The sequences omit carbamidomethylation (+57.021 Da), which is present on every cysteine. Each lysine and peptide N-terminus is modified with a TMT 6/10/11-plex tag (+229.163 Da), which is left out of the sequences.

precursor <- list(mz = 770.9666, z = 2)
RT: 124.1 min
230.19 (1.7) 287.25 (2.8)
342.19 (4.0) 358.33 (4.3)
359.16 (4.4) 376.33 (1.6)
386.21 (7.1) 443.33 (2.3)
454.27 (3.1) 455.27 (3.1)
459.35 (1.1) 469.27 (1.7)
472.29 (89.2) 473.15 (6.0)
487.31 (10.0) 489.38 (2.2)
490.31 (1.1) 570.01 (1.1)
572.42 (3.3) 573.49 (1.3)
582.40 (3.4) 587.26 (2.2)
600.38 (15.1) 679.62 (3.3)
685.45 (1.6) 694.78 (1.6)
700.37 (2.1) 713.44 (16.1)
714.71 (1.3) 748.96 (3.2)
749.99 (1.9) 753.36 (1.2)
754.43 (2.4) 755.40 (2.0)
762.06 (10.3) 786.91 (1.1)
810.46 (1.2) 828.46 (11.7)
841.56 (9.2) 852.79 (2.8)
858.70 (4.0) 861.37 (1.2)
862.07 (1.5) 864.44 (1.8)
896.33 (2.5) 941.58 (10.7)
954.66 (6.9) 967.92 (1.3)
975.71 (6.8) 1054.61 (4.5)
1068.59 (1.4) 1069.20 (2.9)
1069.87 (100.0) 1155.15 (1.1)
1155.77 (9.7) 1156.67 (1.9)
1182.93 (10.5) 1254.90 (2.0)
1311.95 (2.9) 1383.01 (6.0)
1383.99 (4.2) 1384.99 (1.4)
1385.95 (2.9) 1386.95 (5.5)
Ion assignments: b1 = 287.25; y3-NH3 = 342.19; a2 = 358.33; y3 = 359.16; y4-H2O = 454.27; y4-NH3 = 455.27; a3 = 459.35; y4 = 472.29; y4 13C = 473.15; b3 = 487.31; a4 = 572.42; b4-H2O = 582.40; y5 = 587.26; b4 = 600.38; y6 = 700.37; b5 = 713.44; y7-NH3 = 754.43; p-H2O^2+ = 762.06; y8 = 828.46; b7 = 841.56; y9 = 941.58; b8 = 954.66; y10 = 1054.61; b9 = 1069.87; y11 = 1155.77; y11 13C = 1156.67; b10 = 1182.93
Hits:
1) GVTIIGAIDLPSR (confidence 99%)
Mods: only the fixed ones
Molecular formula: C66[13C]4H122N17[15N]O20
Calculated mass: 1539.9187 Da
Error: -0.1 ppm
Protein's organism: Paratrimastix pyriformis
Precursor neutral mass: 1539.919 Da
Peptide ends: one end was not made by the enzyme

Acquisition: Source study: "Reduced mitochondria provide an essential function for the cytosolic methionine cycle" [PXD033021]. Source species: Paratrimastix pyriformis. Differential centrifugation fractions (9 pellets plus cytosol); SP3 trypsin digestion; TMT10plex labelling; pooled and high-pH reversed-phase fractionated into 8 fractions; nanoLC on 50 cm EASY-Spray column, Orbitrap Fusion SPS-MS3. The sample: material: cells; tmt channels: differential centrifugation subcellular fractions (LOPIT). The proteins had been digested by trypsin. Precursors were fragmented using CID; instrument: Orbitrap Fusion. Fragment masses are of low resolution, good to about 0.5 m/z.